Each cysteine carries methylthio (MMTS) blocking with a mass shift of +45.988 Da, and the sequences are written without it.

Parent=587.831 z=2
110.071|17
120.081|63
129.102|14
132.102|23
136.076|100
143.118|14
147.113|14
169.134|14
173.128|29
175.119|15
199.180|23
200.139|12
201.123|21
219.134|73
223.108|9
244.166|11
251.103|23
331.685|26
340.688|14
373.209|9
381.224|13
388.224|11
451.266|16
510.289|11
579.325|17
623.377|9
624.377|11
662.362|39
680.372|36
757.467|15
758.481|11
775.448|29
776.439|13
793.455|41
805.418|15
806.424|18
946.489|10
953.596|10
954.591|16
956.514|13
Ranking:
- HSLLQTLYSI 0.99
Chemical formula: C54H87N13O16
Calculated mass: 1173.6394 Da
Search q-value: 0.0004
Observed mass: 1173.647 Da
Residues whose order the peaks leave open: H1-L4
Peak annotations: 132.10 y1 +I | 219.13 y2 +S | 451.27 b4 | 579.33 b5 +Q | 680.37 b6 +T | 340.69 b6^2 | 793.46 b7 +L | 956.51 b8 +Y | 201.12 y2-18 | 662.36 b6-18 | 331.69 b6-18^2 | 775.45 b7-18 | 388.22 b7-18^2 | 223.11 int. YS-28 | 251.10 int. YS | 110.07 immonium H | 136.08 immonium Y

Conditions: The sample analysed here came from Rattus norvegicus. The sample was digested using trypsin. Fragment spectra were generated by HCD and measured on Orbitrap Exploris 480.